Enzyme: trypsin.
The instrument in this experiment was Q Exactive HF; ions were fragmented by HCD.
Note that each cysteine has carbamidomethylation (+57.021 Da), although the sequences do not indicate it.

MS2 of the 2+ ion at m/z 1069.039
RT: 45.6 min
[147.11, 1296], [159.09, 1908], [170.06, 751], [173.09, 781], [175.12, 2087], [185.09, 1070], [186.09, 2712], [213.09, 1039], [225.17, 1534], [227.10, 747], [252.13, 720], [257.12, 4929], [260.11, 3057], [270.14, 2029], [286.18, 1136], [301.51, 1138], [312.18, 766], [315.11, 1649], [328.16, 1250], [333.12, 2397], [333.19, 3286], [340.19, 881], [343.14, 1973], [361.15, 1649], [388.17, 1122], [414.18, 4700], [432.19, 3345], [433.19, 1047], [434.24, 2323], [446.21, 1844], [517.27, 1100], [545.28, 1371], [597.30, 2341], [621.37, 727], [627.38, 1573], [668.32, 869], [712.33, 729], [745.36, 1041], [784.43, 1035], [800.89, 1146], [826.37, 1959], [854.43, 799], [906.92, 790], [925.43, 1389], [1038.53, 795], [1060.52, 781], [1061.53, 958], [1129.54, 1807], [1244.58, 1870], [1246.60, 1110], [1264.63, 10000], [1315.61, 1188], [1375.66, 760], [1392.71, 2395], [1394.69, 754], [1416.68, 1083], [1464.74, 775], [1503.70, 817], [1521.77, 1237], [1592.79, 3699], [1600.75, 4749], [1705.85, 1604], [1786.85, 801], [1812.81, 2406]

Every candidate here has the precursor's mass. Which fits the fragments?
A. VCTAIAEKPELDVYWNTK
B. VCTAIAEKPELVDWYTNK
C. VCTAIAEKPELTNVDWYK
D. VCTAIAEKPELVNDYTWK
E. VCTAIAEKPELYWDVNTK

D, sequence VCTAIAEKPELVNDYTWK.

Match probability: 0.99
Matched peaks: y1 (147.11), y2 (333.19), y3 (434.24), y4 (597.30), y5 (712.33), y6 (826.37), y7 (925.43), y8 (1038.53), y10 (1264.63), y11 (1392.71), y12 (1521.77), y13 (1592.79), b2 (260.11), b3 (361.15), b4 (432.19), b5 (545.28), b7 (745.36), y10-H2O (1246.60), b3-H2O (343.14), b4-H2O (414.18), b16-H2O (1786.85), parent-NH3^2 (1060.52), TA internal (173.09), PE internal (227.10), TAI internal (286.18), CTA-H2O internal (315.11), CTA internal (333.12), PEL internal (340.19), CTAI internal (446.21), PELVND internal (668.32), Imm-W (159.09)